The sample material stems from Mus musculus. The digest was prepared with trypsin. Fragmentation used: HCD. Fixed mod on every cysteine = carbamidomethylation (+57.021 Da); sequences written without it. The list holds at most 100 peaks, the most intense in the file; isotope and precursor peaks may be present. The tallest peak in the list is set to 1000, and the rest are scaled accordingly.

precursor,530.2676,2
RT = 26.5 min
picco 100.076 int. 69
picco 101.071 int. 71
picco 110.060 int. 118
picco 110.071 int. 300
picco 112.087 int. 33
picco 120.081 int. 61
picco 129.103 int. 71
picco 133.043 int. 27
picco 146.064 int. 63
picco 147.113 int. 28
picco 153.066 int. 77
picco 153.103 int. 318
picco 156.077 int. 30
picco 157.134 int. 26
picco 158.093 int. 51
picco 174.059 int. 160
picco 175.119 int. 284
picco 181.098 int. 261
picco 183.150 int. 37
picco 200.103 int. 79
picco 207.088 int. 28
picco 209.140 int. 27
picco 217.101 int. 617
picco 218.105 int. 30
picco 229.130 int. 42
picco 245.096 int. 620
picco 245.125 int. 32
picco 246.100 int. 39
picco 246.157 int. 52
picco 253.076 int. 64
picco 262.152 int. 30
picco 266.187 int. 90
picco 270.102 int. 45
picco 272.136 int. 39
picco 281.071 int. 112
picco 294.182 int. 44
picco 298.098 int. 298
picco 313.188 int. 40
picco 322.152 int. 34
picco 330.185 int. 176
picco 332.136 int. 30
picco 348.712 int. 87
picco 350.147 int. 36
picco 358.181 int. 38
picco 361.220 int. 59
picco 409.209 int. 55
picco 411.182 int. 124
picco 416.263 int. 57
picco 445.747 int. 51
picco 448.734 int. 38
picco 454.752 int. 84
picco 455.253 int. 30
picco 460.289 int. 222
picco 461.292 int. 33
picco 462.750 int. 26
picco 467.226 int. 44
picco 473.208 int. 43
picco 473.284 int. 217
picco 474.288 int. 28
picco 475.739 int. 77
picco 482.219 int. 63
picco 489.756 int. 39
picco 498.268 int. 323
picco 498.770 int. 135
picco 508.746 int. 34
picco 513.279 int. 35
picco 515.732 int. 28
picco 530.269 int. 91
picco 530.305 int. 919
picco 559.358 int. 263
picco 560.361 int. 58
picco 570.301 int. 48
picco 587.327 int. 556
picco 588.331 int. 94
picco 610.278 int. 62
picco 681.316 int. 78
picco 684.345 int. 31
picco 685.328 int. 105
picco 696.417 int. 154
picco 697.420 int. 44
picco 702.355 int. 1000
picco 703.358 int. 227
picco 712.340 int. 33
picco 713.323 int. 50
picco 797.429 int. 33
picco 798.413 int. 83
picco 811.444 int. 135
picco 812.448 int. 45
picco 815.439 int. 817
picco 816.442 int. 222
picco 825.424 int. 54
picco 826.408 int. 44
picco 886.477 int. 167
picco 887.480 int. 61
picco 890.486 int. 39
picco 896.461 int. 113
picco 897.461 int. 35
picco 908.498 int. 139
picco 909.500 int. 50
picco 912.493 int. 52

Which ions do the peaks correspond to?
m/z 175.119: y1 +R
m/z 246.157: y2 +A
m/z 416.263: y4 +GL
m/z 473.284: y5 +G
m/z 587.327: y6 +N
m/z 702.355: y7 +D
m/z 815.439: y8 +L
m/z 886.477: y9 +A
m/z 174.059: b1 +(+26)-M(ox)
m/z 245.096: b2 +A
m/z 358.181: b3 +L
m/z 473.208: b4 +D
m/z 158.093: y1-NH3
m/z 229.130: y2-NH3
m/z 570.301: y6-NH3
m/z 684.345: y7-H2O
m/z 685.328: y7-NH3
m/z 797.429: y8-H2O
m/z 798.413: y8-NH3
m/z 181.098: b2-CH4SO
m/z 294.182: b3-CH4SO
m/z 409.209: b4-CH4SO
m/z 146.064: a1
m/z 217.101: a2
m/z 330.185: a3
m/z 498.268: precursor-CH4SO(2+)
m/z 530.269: precursor(2+)
m/z 112.087: imm R-NH3
m/z 218.105: a2 M+1
m/z 246.100: b2 M+1
m/z 474.288: y5 M+1
m/z 498.770: precursor-CH4SO(2+) M+1
m/z 588.331: y6 M+1
m/z 703.358: y7 M+1
m/z 816.442: y8 M+1
m/z 887.480: y9 M+1

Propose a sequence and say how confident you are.
(+26)-M(ox)ALDNGGLAR
Assignment confidence: highly likely